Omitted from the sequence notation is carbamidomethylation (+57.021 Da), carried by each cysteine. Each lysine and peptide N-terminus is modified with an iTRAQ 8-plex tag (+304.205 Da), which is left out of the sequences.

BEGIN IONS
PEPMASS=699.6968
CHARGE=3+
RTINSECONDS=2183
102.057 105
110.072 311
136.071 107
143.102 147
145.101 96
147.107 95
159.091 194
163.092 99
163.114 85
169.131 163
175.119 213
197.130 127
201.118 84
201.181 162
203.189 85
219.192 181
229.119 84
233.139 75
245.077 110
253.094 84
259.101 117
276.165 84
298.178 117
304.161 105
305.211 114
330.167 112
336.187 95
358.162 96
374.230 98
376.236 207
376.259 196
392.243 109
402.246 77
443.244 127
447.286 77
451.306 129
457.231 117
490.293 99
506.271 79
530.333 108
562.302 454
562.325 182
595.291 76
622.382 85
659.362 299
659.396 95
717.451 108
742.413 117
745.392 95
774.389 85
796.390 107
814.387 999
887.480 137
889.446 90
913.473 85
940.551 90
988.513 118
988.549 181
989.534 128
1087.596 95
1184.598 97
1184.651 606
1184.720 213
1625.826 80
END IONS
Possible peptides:
1) AADHDVPVTLDEIIER: near certain
PTMs: only the fixed ones; Formula: C84[13C]7H149N24[15N]O31; Theoretical neutral mass: 2096.1057 Da; Explained intensity: 40%; Protein's organism: Arachis hypogaea; Order not fixed by the main ion series: A1-A2, D3-D5
Interpreted peaks: imm. H (110.072), y1 (175.119), y2 (304.161), whole tag (305.211), internal TLD (330.167), internal LDE (358.162), b2 (447.286), b6^2 (457.231), y4 (530.333), y5 (659.362), y6 (774.389), b5-18 (796.390), b5 (814.387), y7 (887.480), b6 (913.473), y8 (988.513), y9 (1087.596), y10 (1184.651)

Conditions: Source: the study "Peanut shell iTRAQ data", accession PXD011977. Sample species: Arachis hypogaea. Sample details: run type: fraction series; material: shell; extract: high-pH reversed-phase peptide fraction; itraq channels: mixed treatment conditions. Digestion protease: trypsin. For these measurements the instrument was TripleTOF 5600.